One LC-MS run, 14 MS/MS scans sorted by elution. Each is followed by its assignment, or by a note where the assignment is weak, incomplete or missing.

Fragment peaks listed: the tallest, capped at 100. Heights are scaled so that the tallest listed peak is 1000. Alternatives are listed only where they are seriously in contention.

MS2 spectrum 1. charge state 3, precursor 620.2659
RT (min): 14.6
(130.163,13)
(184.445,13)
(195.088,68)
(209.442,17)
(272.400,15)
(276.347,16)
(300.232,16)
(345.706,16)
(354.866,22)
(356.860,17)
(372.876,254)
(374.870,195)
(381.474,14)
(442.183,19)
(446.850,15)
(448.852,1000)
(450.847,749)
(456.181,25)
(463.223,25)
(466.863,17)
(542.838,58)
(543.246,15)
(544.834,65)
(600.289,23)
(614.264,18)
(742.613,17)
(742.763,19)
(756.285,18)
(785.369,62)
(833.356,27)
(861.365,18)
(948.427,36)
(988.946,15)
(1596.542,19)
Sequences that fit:
1) HGSSSGSSSHYGQHGSGSR (0.90)
Matched intensity: 10% | Bond coverage: 8 of 18 | From protein: Hornerin (HRNR, Q86YZ3)
Labelled peaks: b2 195.088; b5 456.181; y5 463.223; y10 2+ 543.246; y6 600.289; p-H2O 3+ 614.264; b9-H2O 756.285; y8 785.369; y18 2+ 861.365; y9 948.427

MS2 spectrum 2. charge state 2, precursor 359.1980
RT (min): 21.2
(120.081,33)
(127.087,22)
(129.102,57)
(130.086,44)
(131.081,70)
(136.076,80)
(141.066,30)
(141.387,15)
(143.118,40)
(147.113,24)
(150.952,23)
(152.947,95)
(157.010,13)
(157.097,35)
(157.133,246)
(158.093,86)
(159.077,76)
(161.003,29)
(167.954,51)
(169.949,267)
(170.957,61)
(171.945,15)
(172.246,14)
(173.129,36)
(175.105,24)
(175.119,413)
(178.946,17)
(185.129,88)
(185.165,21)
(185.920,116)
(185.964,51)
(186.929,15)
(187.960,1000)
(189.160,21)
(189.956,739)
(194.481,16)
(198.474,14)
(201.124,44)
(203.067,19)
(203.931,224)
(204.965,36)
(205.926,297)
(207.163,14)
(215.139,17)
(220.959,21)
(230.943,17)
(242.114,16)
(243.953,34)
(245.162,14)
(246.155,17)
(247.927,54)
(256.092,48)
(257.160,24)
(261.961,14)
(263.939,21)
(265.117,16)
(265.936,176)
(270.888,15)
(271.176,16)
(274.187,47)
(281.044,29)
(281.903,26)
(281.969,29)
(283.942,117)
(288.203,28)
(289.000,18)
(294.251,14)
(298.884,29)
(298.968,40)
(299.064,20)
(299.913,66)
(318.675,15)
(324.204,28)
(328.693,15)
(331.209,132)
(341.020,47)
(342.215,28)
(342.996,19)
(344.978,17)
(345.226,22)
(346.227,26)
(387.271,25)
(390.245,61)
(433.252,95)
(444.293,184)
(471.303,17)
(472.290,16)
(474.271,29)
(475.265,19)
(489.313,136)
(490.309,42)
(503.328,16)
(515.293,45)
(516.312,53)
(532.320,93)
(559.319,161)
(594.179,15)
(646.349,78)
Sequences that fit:
1) ASDLGVR (0.95)
Matched intensity: 19% | Bond coverage: 6 of 6
Labelled peaks: a2 131.081; b2-H2O 141.066; y1-NH3 158.093; b2 159.077; y1 175.119; b3-H2O 256.092; y2-NH3 257.160; y2 274.187; y3 331.209; y4 444.293; y5 559.319; y6 646.349

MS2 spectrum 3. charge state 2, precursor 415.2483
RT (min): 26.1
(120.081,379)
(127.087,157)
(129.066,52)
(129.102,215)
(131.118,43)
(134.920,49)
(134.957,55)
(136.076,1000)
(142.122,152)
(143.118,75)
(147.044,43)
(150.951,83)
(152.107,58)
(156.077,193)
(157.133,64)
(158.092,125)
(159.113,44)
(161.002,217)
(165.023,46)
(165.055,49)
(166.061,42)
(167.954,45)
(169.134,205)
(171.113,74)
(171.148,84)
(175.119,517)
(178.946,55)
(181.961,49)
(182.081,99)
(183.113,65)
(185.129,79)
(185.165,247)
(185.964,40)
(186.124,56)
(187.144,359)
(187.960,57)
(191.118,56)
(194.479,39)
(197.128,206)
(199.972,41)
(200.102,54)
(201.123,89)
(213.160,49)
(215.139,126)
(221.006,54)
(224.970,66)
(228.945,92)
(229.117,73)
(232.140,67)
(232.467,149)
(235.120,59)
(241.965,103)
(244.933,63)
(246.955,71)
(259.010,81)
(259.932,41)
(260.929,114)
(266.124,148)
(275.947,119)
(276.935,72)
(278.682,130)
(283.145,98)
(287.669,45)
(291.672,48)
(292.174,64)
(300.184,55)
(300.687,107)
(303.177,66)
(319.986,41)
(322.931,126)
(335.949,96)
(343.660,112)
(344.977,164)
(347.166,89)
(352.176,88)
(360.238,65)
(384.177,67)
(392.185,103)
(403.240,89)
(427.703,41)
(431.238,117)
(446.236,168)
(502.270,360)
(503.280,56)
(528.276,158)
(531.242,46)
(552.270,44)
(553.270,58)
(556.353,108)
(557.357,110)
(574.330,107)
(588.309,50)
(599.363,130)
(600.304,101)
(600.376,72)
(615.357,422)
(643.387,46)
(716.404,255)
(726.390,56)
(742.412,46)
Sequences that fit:
1) LTLAQQR (0.90)
Matched intensity: 22% | Bond coverage: 6 of 6 | From protein: cGMP-dependent protein kinase (PTSG_10105, F2UPI0) | Position in protein: 199-205
Labelled peaks: y1-NH3 158.092; y1 175.119; a2 187.144; b2-H2O 197.128; b2 215.139; y2 303.177; y3 431.238; y4 502.270; y5 615.357; y6 716.404

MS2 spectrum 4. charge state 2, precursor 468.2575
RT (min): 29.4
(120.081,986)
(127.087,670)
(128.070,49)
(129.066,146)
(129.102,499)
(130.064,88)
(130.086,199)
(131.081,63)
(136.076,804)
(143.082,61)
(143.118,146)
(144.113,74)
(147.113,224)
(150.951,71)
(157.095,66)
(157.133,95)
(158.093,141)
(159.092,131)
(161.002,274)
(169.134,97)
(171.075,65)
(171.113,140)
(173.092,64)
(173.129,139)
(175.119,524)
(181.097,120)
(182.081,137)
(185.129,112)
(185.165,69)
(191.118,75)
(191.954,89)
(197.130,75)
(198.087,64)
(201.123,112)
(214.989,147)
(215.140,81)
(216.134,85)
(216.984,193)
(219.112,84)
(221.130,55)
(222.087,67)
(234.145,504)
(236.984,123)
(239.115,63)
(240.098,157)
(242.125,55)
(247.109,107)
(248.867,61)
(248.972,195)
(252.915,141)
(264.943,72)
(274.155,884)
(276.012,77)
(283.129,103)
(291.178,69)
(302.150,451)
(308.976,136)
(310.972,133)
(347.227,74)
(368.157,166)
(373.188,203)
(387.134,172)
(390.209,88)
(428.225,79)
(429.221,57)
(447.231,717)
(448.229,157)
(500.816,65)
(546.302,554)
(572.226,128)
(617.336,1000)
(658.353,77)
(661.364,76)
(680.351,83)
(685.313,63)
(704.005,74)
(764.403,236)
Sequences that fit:
1) KNFGVTNR (0.45)
2) none of these (0.55)
Labelled peaks: F immonium 120.081; y1-NH3 158.093; y1 175.119; b3-NH3 373.188; b3 390.209; b4-H2O 429.221; b4 447.231; b5 546.302

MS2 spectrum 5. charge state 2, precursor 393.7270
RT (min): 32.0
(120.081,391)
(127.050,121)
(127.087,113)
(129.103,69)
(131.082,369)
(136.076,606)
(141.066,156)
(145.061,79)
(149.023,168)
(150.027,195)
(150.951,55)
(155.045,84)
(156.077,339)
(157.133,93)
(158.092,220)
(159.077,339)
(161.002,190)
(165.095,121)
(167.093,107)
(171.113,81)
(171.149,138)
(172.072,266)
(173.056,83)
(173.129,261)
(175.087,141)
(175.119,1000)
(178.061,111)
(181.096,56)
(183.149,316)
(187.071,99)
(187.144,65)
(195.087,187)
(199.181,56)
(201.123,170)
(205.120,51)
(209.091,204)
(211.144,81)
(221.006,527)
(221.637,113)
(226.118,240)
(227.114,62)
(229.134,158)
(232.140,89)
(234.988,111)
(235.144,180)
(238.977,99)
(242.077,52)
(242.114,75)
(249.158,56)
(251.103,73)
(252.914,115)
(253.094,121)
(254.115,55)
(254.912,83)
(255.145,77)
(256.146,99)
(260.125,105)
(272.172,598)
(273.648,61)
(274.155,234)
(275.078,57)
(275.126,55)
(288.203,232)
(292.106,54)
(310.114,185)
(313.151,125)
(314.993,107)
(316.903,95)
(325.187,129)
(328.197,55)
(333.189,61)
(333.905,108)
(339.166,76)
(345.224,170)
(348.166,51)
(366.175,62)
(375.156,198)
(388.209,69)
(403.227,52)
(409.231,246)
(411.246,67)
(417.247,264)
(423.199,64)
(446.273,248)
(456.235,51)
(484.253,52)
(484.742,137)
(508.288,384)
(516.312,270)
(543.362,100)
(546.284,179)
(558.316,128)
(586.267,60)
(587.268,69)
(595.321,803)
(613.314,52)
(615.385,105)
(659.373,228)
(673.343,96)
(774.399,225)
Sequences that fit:
1) GNVVELR (0.70)
2) none of these (0.30)
Labelled peaks: b2-NH3 155.045; y1-NH3 158.092; b2 172.072; y1 175.119; b3-NH3 254.115; y2 288.203; y3 417.247; y4 516.312; y5 615.385

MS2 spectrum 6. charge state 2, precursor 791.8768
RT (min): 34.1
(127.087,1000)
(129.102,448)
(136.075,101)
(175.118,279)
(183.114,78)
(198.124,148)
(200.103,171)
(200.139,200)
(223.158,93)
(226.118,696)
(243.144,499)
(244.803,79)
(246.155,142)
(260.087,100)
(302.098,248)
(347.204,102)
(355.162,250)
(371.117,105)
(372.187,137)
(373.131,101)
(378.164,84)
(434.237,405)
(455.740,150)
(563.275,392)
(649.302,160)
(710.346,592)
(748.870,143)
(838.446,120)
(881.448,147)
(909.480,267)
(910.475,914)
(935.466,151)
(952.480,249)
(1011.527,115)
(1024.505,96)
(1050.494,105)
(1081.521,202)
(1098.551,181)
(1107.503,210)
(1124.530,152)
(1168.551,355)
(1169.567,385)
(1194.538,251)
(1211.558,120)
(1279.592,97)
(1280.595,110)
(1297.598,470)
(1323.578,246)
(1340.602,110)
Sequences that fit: unassigned

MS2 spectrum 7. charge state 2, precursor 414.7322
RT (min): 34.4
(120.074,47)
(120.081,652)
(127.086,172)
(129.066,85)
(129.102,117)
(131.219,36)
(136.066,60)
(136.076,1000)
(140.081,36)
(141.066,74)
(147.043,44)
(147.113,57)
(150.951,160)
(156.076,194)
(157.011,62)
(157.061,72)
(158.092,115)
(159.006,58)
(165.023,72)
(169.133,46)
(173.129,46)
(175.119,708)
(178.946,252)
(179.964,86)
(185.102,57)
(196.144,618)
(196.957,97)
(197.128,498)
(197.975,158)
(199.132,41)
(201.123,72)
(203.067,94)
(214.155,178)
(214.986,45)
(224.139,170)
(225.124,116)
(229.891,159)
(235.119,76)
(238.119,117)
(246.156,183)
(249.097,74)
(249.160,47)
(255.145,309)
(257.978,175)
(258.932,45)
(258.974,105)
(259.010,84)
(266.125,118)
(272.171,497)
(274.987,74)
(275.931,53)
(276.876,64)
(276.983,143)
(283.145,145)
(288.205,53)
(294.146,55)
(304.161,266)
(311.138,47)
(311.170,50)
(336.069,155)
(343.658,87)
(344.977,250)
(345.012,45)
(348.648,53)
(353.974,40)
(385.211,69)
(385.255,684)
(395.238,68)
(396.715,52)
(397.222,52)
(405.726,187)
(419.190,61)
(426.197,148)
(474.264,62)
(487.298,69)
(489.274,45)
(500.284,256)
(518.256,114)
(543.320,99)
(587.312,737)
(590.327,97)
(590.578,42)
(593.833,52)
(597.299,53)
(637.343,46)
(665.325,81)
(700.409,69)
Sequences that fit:
1) QLSDLPR (0.98)
Matched intensity: 32% | Bond coverage: 6 of 6 | From protein: Dynein (PTSG_01256, F2TZT8) | Position in protein: 3583-3589
Labelled peaks: y1-NH3 158.092; y1 175.119; a2 214.155; b2-H2O 224.139; b2-NH3 225.124; y2-NH3 255.145; y2 272.171; b3-H2O 311.170; y3 385.255; p-H2O 2+ 405.726; b4-H2O 426.197; y4 500.284; y5 587.312; y6 700.409

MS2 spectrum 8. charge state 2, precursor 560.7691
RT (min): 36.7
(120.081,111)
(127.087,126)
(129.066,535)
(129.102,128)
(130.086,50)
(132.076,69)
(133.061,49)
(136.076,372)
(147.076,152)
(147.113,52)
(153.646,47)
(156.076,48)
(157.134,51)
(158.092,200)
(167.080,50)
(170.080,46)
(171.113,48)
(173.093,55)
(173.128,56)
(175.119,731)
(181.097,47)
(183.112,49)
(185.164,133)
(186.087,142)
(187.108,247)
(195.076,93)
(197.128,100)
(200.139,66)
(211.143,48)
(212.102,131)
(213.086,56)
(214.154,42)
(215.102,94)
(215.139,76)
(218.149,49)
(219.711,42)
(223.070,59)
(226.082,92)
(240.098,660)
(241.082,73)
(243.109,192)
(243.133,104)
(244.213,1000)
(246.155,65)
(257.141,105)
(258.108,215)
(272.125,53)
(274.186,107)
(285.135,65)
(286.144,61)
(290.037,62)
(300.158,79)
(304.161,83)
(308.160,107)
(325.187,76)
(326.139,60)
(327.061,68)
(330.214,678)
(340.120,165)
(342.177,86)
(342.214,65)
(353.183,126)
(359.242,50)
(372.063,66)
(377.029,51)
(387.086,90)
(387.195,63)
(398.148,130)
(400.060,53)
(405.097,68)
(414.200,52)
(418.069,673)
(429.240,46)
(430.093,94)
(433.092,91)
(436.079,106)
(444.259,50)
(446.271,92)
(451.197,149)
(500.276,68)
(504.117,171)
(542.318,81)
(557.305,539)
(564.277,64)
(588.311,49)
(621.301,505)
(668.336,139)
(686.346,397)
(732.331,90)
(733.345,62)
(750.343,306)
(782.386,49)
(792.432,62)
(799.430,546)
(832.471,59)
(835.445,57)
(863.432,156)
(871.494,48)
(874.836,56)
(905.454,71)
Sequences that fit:
1) EQLEGLM(ox)ER (0.99)
Matched intensity: 34% | Bond coverage: 7 of 8 | From protein: RNA helicase (PTSG_06886, F2UF32) | Position in protein: 920-928
Labelled peaks: y1-NH3 158.092; y1 175.119; b2-H2O 240.098; b2-NH3 241.082; b2 258.108; y2 304.161; b3-H2O 353.183; y3-CH4SO 387.195; y3 451.197; y5-CH4SO 557.305; y4 564.277; y5 621.301; y6-CH4SO 686.346; y6-H2O 732.331; y6 750.343; y7-CH4SO 799.430; y7 863.432

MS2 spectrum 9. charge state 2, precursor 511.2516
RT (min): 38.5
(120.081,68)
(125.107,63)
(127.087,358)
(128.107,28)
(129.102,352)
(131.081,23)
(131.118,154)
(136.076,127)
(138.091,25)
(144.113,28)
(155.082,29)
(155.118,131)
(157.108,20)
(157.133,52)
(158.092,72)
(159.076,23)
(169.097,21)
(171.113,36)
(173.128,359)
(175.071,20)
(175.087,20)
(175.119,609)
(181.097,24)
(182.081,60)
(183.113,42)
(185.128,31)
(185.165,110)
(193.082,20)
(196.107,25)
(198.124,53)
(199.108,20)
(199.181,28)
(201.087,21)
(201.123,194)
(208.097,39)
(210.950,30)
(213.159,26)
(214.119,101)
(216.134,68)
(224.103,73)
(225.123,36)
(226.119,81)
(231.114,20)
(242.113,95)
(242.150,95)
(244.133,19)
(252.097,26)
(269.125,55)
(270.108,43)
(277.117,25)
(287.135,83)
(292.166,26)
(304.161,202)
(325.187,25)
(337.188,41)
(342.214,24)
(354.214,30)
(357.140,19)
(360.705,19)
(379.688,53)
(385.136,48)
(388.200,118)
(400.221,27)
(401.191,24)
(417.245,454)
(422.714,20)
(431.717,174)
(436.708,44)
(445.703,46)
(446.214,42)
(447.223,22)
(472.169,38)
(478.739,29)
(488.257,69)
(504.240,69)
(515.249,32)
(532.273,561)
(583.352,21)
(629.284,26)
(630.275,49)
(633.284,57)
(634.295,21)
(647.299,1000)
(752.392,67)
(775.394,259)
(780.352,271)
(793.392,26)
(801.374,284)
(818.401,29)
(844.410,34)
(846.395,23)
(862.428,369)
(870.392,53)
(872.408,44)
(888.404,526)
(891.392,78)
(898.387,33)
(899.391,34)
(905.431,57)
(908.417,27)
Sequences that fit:
1) LQFEAEER (0.90)
Matched intensity: 18% | Bond coverage: 6 of 7 | From protein: THO complex subunit 5 (PTSG_12465, F2UFM3) | Position in protein: 174-181
Labelled peaks: F immonium 120.081; y1-H2O 157.108; y1-NH3 158.092; y1 175.119; b2-NH3 225.123; b2 242.150; y2-NH3 287.135; y2 304.161; y7-H2O 2+ 445.703; y4 504.240; y5 633.284; y6 780.352; y7-NH3 891.392; y7 908.417

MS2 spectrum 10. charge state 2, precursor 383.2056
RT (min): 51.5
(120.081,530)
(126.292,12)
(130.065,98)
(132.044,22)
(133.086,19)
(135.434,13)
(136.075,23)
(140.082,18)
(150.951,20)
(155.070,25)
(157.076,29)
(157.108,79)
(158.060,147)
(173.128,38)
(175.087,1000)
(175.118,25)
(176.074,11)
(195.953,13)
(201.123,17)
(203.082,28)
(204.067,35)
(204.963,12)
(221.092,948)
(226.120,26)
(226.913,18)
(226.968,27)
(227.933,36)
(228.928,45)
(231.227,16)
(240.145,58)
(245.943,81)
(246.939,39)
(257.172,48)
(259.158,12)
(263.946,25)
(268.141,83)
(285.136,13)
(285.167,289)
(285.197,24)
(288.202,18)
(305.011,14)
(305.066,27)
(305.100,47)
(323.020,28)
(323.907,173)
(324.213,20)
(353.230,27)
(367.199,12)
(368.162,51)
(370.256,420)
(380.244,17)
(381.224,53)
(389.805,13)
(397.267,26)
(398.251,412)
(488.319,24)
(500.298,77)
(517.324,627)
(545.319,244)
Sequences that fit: no reliable match

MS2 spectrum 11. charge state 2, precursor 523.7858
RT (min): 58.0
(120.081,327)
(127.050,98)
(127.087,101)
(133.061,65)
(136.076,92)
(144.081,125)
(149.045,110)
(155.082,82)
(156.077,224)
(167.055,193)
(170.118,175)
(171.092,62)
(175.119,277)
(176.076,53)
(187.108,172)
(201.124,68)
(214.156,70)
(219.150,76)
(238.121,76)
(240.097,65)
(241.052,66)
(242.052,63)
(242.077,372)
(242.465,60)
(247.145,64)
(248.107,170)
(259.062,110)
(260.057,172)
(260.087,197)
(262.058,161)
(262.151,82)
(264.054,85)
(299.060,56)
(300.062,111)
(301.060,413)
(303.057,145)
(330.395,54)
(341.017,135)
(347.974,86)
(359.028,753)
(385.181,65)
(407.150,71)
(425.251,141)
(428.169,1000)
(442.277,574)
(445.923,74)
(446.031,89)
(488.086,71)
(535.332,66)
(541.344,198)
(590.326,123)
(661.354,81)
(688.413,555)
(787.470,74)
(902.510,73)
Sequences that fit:
1) GSDVFVPGIR (0.98)
Matched intensity: 31% | Bond coverage: 6 of 9 | From protein: Nsun6 protein (PTSG_06978, F2UFC8) | Position in protein: 133-142
Labelled peaks: F immonium 120.081; b2-H2O 127.050; y1 175.119; b3-H2O 242.077; b3 260.087; y4-NH3 425.251; y4 442.277; y5 541.344; y6 688.413; y8 902.510

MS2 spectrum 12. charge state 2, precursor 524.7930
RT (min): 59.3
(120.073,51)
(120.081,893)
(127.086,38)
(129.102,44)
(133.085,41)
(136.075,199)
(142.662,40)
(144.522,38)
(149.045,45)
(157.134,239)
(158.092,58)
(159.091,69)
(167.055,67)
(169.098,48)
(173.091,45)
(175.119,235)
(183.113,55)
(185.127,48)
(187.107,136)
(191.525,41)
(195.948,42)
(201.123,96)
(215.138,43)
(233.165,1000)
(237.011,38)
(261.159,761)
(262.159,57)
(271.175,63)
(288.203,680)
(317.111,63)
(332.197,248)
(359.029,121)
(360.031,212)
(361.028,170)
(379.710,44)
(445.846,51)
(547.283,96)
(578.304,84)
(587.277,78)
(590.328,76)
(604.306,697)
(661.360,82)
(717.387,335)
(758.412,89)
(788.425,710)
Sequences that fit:
1) FLAIGGSDLR (0.95)
Matched intensity: 74% | Bond coverage: 6 of 9 | From protein: Pre-mRNA-processing factor 19 (PTSG_03452, F2U586) | Position in protein: 440-449
Labelled peaks: F immonium 120.081; internal LA-CO 157.134; y1-NH3 158.092; y1 175.119; internal LA 185.127; a2 233.165; b2 261.159; y2-NH3 271.175; y2 288.203; internal GGSD 317.111; b3 332.197; y5 547.283; y6-NH3 587.277; y6 604.306; y7 717.387; y8 788.425

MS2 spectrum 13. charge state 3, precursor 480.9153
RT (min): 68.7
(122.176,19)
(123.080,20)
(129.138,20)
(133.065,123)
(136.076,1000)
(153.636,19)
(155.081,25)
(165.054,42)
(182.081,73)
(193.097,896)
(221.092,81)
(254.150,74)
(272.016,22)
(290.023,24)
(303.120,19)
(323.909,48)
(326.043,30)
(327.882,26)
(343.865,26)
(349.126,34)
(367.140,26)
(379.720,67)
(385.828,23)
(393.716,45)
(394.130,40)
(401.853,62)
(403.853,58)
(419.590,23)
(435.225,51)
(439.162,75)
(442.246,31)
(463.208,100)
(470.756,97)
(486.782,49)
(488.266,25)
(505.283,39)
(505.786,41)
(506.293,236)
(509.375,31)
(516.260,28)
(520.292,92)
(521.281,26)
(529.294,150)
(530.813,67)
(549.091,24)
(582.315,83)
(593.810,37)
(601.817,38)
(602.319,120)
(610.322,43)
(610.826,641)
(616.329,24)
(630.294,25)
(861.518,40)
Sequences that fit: not identified

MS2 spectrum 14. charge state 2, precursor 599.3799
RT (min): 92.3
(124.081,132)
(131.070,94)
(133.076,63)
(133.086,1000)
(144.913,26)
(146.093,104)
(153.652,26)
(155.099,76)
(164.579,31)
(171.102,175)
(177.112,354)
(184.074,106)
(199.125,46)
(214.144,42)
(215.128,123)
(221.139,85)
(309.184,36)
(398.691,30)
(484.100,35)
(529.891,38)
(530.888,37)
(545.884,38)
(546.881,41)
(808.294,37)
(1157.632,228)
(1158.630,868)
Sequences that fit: no peptide assigned

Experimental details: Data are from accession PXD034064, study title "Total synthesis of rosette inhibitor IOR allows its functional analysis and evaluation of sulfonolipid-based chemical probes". Photoaffinity probe (7.5 µM) labelling with UV crosslinking, then click chemistry to biotin-TAMRA. Streptavidin enrichment with on-bead trypsin/Lys-C digestion, or in-gel digestion. Nano-LC on a 50 cm C18 column, DDA on Q Exactive Plus/HF. Enzyme: trypsin.